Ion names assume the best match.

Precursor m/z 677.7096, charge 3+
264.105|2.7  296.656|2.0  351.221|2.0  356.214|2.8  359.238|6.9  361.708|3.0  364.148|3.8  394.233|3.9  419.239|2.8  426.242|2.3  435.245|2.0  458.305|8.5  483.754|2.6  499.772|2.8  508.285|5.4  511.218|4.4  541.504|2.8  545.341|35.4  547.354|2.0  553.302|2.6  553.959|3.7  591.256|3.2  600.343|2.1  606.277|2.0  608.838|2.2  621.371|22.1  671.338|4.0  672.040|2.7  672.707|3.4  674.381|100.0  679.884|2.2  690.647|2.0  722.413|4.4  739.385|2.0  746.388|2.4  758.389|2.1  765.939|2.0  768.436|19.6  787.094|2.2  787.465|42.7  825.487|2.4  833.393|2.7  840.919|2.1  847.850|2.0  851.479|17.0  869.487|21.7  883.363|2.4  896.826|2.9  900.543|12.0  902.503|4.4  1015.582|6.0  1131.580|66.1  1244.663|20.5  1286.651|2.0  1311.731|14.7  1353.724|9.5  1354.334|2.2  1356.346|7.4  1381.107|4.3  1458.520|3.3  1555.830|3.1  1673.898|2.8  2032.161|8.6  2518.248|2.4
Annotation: 356.21 is internal LIE, 359.24 is y3, 364.15 is internal TFD, 394.23 is y7++, 419.24 is b4-H2O, 426.24 is b8-H2O++, 435.25 is b8++, 458.31 is y4, 499.77 is b9-H2O++, 508.29 is b5, 511.22 is internal FTFD, 545.34 is y5, 621.37 is b6, 672.04 is p-NH3+++, 674.38 is y6, 768.44 is b7, 787.47 is y7, 851.48 is b8-H2O, 869.49 is b8, 900.54 is y8, 1015.58 is y9, 1131.58 is b10, 1244.66 is b11
Peptide: VLHSALFTFDLIESVLAR (confidence 0.99)
Molecular formula: C95H151N23O26
Calculated monoisotopic mass: 2030.1201 Da
Intensity explained: 75%
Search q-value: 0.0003
Precursor neutral mass: 2030.107 Da
Order not shown by the fragments: V1-A5, L16-R18

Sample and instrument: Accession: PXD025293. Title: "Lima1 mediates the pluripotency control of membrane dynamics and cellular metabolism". The sample material stems from Mus musculus. Proteolytic enzyme: trypsin. Run on timsTOF Pro. Fragment peaks have been charge-reduced to 1+ wherever their charge could be determined.